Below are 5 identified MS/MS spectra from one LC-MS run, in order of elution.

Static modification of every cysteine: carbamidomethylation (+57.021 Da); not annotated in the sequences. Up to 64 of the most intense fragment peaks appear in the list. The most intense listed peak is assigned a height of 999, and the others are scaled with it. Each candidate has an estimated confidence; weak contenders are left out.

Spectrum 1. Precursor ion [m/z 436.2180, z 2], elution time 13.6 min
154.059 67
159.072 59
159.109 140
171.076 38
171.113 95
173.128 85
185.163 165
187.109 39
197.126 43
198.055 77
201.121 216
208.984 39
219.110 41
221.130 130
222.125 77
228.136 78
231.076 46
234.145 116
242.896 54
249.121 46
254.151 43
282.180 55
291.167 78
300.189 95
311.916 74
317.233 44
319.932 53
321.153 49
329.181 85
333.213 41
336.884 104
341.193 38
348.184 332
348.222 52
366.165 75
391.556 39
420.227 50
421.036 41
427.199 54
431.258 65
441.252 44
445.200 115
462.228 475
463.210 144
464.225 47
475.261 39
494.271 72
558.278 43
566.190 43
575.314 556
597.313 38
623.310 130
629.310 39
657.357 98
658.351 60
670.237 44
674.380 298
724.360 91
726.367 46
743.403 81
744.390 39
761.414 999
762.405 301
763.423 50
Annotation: y4 (494.271); y5 +E (623.310); y6 +T (724.360); b2 +FT (249.121); y2-NH3 (321.153); y3-NH3 (420.227); a2 (221.130)
Peptide: FTEGVYR (confidence 90%)
Chemical formula: C40H58N10O12
Precursor mass error: -2.4 ppm
Bonds covered: 3 of 6

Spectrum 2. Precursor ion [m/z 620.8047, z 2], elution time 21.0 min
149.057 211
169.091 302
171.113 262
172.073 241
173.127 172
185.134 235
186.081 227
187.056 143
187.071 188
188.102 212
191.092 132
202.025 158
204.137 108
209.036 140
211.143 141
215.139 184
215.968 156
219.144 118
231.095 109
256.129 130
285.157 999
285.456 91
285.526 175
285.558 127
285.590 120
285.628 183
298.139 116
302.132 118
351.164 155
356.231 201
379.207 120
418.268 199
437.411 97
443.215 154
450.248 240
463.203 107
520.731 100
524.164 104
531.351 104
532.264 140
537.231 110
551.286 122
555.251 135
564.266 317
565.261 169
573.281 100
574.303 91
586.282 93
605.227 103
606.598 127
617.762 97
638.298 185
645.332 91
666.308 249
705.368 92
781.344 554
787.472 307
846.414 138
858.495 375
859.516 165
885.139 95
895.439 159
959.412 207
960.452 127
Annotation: y2 +GK (204.137); y3 +M(ox) (351.164); y5 +TW (638.298); y8 +SYA (959.412); y10++ +PA (564.266); b2 +LP (211.143); y6-CH4SO (645.332); y10-CH4SO++ (532.264); y10-H2O++ (555.251)
Peptide: LPASYATWM(ox)GK (confidence 90%)
Chemical formula: C57H85N13O16S
Precursor mass error: -0.8 ppm
Bonds covered: 6 of 10

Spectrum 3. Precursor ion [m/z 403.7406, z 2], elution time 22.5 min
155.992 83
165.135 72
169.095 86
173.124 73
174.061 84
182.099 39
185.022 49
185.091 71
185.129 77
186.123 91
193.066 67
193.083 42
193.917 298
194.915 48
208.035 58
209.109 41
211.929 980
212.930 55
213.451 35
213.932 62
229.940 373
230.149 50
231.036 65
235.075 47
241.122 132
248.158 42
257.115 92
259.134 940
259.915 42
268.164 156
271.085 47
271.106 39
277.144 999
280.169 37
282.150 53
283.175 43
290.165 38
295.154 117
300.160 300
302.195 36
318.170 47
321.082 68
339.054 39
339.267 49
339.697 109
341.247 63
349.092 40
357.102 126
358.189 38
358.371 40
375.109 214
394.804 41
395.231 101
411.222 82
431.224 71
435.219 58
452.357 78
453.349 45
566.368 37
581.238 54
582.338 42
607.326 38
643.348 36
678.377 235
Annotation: y2 +TK (248.158); y3 +Y (411.222); y6 +PGI (678.377); y6++ (339.697); b3 +KPG (283.175); b5++ +IY (280.169); y2-H2O (230.149); b6-NH3 (643.348); p-NH3++ (395.231)
Peptide: KPGIYTK (confidence 85%)
Chemical formula: C38H63N9O10
Precursor mass error: -3.9 ppm
Bonds covered: 4 of 6

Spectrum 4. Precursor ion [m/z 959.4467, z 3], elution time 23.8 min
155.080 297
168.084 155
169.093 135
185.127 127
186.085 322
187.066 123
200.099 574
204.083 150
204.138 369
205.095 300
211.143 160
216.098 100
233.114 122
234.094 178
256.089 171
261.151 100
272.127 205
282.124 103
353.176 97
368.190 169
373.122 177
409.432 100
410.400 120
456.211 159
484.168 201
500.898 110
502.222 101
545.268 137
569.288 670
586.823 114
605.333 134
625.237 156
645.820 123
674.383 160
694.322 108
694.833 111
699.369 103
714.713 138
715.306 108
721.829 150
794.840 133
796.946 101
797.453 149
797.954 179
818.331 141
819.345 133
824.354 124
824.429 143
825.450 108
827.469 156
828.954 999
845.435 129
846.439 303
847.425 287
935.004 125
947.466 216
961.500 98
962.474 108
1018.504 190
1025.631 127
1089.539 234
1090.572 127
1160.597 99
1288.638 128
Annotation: y6 (674.383); y8 +GD (846.439); y9 +T (947.466); y10 +A (1018.504); y11 +A (1089.539); y12 +A (1160.597); y14 +GA (1288.638); b3 +VGD (272.127); b5 +SP (456.211); b6 +I (569.288); internal-GAG (186.085)
Peptide: VGDSPIPGAGAYADDMAGAAAATGDGDTLLR (confidence 90%)
Chemical formula: C120H190N34O46S
Precursor mass error: -3.9 ppm
Bonds covered: 10 of 30

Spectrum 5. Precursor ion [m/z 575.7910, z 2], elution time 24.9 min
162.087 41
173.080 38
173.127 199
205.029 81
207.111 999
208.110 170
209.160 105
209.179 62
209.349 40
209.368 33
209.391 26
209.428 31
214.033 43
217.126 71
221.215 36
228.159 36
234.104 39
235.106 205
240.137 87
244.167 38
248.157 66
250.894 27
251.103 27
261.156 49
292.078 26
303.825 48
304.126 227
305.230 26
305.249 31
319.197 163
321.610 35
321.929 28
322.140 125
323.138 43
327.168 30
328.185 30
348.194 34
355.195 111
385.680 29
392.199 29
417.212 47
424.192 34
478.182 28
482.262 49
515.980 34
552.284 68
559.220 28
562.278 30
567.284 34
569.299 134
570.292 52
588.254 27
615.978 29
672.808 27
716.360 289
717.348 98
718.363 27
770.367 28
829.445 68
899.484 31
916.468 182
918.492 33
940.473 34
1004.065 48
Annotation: y2 +TK (248.157); y3 +A (319.197); y4 +Y (482.262); y5 +S (569.299); y6 +F (716.360); y7 +I (829.445); y8 +S (916.468); b2 +SF (235.106); b3 +S (322.140); b3-H2O (304.126); b4-H2O (417.212); a2 (207.111); p-NH3++ (567.284); internal-SY (251.103); internal-FSI (348.194)
Peptide: SFSIFSYATK (confidence 99%)
Chemical formula: C55H79N11O16
Precursor mass error: -2.8 ppm
Bonds covered: 7 of 9

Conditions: The peptides come from proteins digested with trypsin.